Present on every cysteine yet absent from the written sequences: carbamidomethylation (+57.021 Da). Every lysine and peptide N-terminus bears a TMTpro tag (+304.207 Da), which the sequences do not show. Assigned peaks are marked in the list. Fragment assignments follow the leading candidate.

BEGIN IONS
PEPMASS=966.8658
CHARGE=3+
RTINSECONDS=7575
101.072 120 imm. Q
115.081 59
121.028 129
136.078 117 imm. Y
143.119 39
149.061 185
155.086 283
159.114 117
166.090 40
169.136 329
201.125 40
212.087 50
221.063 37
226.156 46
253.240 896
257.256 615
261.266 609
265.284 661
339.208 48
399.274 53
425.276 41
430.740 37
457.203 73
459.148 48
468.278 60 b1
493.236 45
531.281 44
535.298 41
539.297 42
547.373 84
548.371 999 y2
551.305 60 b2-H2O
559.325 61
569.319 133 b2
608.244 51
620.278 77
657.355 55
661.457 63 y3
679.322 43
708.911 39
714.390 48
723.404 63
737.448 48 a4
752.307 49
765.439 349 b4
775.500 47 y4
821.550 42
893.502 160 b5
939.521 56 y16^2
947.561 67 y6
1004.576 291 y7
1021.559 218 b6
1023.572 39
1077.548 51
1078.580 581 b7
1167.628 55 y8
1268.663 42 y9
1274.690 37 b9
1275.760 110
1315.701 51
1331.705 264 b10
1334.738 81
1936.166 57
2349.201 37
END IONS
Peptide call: YTPVQQGPVGISVTYGGDNIPK
Est. probability: 0.99
Formula: C119[13C]14H210N28[15N]4O39
Calculated mass: 2897.5784 Da
Error: -1.0 ppm
Share of listed intensity explained: 40%
Bond coverage: 15 of 21
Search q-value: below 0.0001
Order not fixed by the main ion series: P3-V4, P8-V9, I11-V13, G17-D18, P21-K22

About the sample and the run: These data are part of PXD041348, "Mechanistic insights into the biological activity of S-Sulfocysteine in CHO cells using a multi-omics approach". The sample material stems from Cricetulus griseus. Conditions of this sample: run type: fraction series; strain: CHO-K1 GS; material: cells; extract: tryptic peptides, high pH reversed-phase fraction; fraction: fraction 3. Digestion enzyme: trypsin. Instrument: timsTOF Pro.